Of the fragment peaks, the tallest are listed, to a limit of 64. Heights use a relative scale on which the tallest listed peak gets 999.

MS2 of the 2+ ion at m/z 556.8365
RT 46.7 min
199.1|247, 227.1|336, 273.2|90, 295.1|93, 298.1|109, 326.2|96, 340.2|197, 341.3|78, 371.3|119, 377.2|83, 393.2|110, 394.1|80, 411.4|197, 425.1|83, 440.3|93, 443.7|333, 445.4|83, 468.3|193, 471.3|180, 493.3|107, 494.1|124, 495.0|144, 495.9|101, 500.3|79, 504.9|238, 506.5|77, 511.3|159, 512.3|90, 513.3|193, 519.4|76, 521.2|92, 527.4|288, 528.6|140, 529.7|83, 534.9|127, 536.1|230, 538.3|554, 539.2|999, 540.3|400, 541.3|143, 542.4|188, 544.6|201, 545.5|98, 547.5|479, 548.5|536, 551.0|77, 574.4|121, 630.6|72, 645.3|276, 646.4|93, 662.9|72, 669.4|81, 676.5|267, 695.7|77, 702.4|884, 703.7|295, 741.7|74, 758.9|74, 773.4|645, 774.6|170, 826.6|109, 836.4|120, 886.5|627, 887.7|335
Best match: LLLAGAEVQAK, probability 99%
PTMs: none | Chemical formula: C50H89N13O15 | Precursor mass error: -1.5 ppm | Explained intensity: 42% | Bonds covered: 6 of 10 | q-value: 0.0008 | Source protein: Transcription cofactor HES-6 (HES6, Q96HZ4) | Protein positions: 50-60 | Protein's organism: Homo sapiens | Neutral mass: 1111.658 Da
Matched peaks:
199.1|247 a2, 227.1|336 b2, 273.2|90 ?, 295.1|93 ?, 298.1|109 ?, 326.2|96 ?, 340.2|197 b3, 341.3|78 ?, 371.3|119 ?, 377.2|83 ?, 393.2|110 b4-H2O, 394.1|80 ?, 411.4|197 b4, 425.1|83 ?, 440.3|93 a5, 443.7|333 y9++, 445.4|83 ?, 468.3|193 b5, 471.3|180 ?, 493.3|107 ?, 494.1|124 ?, 495.0|144 ?, 495.9|101 ?, 500.3|79 y10++, 504.9|238 ?, 506.5|77 ?, 511.3|159 ?, 512.3|90 ?, 513.3|193 ?, 519.4|76 ?, 521.2|92 b6-H2O, 527.4|288 ?, 528.6|140 ?, 529.7|83 ?, 534.9|127 ?, 536.1|230 ?, 538.3|554 ?, 539.2|999 ?, 540.3|400 ?, 541.3|143 ?, 542.4|188 ?, 544.6|201 ?, 545.5|98 ?, 547.5|479 p-H2O++, 548.5|536 ?, 551.0|77 ?, 574.4|121 y5, 630.6|72 ?, 645.3|276 y6, 646.4|93 y6 M+1, 662.9|72 ?, 669.4|81 ?, 676.5|267 ?, 695.7|77 ?, 702.4|884 y7, 703.7|295 ?, 741.7|74 ?, 758.9|74 ?, 773.4|645 y8, 774.6|170 y8 M+1, 826.6|109 ?, 836.4|120 ?, 886.5|627 y9, 887.7|335 y9 M+1

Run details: Source species: Homo sapiens. Enzyme used for proteolysis: trypsin. MS instrument: LTQ Orbitrap Velos | fragmentation: CID. Fragment masses are of low resolution, good to about 0.5 m/z.